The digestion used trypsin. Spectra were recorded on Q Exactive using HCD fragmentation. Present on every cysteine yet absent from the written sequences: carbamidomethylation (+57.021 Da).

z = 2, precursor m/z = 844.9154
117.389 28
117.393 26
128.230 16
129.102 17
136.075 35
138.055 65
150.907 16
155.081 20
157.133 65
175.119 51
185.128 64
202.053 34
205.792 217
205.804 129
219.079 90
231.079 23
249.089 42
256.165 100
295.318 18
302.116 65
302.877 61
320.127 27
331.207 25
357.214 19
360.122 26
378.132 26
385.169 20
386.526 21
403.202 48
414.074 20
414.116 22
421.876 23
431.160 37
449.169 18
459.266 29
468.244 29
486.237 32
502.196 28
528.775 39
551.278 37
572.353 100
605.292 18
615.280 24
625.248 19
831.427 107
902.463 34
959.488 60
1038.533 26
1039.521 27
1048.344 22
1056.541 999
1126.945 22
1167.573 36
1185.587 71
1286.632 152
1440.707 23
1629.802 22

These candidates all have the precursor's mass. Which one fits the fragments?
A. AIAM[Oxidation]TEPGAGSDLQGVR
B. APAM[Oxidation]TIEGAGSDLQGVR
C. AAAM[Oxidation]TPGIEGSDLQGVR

A, peptide AIAM[Oxidation]TEPGAGSDLQGVR.

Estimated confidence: 99%
Fragment ions:
155.081 → internal PG
157.133 → a2
175.119 → y1
185.128 → b2
219.079 → internal AM[Oxidation]
231.079 → internal M[Oxidation]T-H2O
249.089 → internal M[Oxidation]T
256.165 → b3
302.116 → internal AM[Oxidation]T-H2O
320.127 → internal AM[Oxidation]T
331.207 → y3
360.122 → internal M[Oxidation]TE-H2O
378.132 → internal M[Oxidation]TE
385.169 → internal TEPG
403.202 → b4
449.169 → internal AM[Oxidation]TE
459.266 → y4
486.237 → b5-H2O
528.775 → y11^2
572.353 → y5
615.280 → b6-H2O
831.427 → y8
902.463 → y9
959.488 → y10
1038.533 → y11-H2O
1039.521 → y11-NH3
1056.541 → y11
1167.573 → y12-H2O
1185.587 → y12
1286.632 → y13
1440.707 → y15-CH4SO